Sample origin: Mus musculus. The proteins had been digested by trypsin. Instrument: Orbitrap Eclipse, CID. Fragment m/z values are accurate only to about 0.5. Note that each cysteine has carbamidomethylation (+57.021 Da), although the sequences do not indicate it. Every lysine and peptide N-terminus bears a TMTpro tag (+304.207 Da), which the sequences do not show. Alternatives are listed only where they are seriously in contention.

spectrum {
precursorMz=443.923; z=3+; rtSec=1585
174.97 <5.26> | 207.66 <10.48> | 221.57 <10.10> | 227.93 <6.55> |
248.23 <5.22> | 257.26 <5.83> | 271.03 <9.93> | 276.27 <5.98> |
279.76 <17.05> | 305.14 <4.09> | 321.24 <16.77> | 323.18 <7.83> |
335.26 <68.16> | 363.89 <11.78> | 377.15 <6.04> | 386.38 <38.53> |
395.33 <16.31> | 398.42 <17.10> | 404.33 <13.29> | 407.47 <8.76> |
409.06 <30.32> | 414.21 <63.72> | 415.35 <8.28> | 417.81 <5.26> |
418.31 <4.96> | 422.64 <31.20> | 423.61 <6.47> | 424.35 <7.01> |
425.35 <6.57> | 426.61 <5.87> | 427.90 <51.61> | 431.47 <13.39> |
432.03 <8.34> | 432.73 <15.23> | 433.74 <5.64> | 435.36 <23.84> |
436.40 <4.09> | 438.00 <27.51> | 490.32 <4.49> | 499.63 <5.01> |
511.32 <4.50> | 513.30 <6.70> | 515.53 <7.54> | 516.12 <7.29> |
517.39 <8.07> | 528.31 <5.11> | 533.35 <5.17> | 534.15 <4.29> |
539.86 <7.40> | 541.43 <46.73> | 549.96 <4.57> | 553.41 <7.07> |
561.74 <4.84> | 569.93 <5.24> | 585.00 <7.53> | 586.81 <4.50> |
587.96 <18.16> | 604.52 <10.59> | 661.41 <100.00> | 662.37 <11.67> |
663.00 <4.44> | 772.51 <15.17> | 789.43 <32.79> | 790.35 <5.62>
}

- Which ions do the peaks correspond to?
  - 276.27: y2
- 335.26: b3^2+
- 363.89: b4^2+
- 395.33: y7^2+
- 398.42: b5-H2O^2+
- 404.33: y3
- 407.47: b5^2+
- 414.21: a1
- 438.00: p-H2O^3+
- 517.39: y4
- 541.43: b2
- 604.52: y5
- 661.41: y6
- 662.37: y6 isotope
- 772.51: y7-NH3
- 789.43: y7
- 790.35: y7 isotope

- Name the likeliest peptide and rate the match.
  HVQGSLQTR [99%]

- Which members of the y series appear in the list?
  y2, y3, y4, y5, y6 and y7.